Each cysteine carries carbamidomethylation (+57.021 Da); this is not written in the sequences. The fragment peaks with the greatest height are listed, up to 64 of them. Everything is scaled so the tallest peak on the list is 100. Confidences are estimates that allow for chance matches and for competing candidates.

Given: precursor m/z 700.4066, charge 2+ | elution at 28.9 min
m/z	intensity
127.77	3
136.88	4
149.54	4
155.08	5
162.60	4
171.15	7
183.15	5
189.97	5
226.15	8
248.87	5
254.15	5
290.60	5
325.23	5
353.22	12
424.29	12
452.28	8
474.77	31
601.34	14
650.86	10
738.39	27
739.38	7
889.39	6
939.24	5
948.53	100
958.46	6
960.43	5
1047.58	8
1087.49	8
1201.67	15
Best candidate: VVGPVPLPTDIHR
Chance of being right: 0.90
Chemical formula: C64H106N18O17
Monoisotopic mass: 1398.7983 Da
Precursor error: +0.2 ppm
Explained intensity: 72%
Cleavages seen: 4 of 12
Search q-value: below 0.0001
Protein: Small ribosomal subunit protein uS10 (rpsJ, A0A0D8FX42)
Position in protein: 37-49
Species: Ferrimicrobium acidiphilum
Observed mass: 1398.799 Da
Order not shown by the fragments: G3-P4, P6-L7, P8-R13
Peak assignments: 155.08 int. GP, 171.15 a2, 254.15 int. VGP, 353.22 b4, 424.29 a5, 452.28 b5, 474.77 y8(2+), 601.34 y11(2+), 738.39 y6, 948.53 y8, 1047.58 y9, 1201.67 y11

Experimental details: The sample material stems from Ferrimicrobium acidiphilum DSM 19497. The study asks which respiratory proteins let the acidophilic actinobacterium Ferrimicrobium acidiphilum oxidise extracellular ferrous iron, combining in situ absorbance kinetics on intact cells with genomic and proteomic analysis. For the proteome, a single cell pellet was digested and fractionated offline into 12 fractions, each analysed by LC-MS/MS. The sample: strain: DSM 19497; material: cells. Protease used: trypsin. Instrument = Orbitrap Fusion; fragmentation = HCD.